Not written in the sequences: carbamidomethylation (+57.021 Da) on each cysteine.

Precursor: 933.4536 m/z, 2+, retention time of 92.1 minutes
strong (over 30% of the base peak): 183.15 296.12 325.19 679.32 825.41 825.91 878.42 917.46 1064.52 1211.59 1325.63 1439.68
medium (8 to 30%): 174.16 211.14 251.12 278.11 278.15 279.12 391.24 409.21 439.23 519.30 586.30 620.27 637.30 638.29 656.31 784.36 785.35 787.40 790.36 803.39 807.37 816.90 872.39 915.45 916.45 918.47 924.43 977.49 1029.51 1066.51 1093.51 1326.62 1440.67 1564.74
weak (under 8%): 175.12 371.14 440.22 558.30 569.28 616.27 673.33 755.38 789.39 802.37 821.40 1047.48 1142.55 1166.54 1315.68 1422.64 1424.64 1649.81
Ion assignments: 278.15 y2 +MK, 391.24 y3 +L, 519.30 y4 +Q, 679.32 y5 +C, 878.42 y7 +AQ, 977.49 y8 +V, 1064.52 y9 +S, 1211.59 y10 +F, 1325.63 y11 +N, 1439.68 y12 +N, 1649.81 y14 +PL, 825.41 y14++, 802.37 b7, 790.36 y6-NH3, 1047.48 y9-NH3, 1422.64 y12-NH3, 816.90 y14-NH3++, 296.12 b3-H2O, 409.21 b4-H2O, 637.30 b6-H2O, 784.36 b7-H2O, 785.35 b7-NH3, 924.43 parent-H2O++, 183.15 internal PL-CO, 211.14 internal PL, 325.19 internal PLN, 439.23 internal PLNN, 586.30 internal PLNNF, 673.33 internal PLNNFS, 825.91 y14++ 13C
Candidates:
* ESPLNNFSVAQCQLMK [90%]
PTMs: only the fixed ones
Formula: C79H128N22O26S2
Monoisotopic mass: 1864.8812 Da
Error: +6.2 ppm
Bonds covered: 11 of 15
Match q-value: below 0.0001
Precursor neutral mass: 1864.893 Da
Residues the ladder does not order: E1-S2, P3-L4, A10-Q11, M15-K16

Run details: The sample was taken from Cricetulus griseus. Sample conditions: strain: CHO-K1 (monoclonal antibody producing); material: cells; medium: SFM-II; treatment: temperature shift to 31 °C. The proteins had been digested by trypsin. Which instrument and fragmentation? Orbitrap Eclipse and HCD.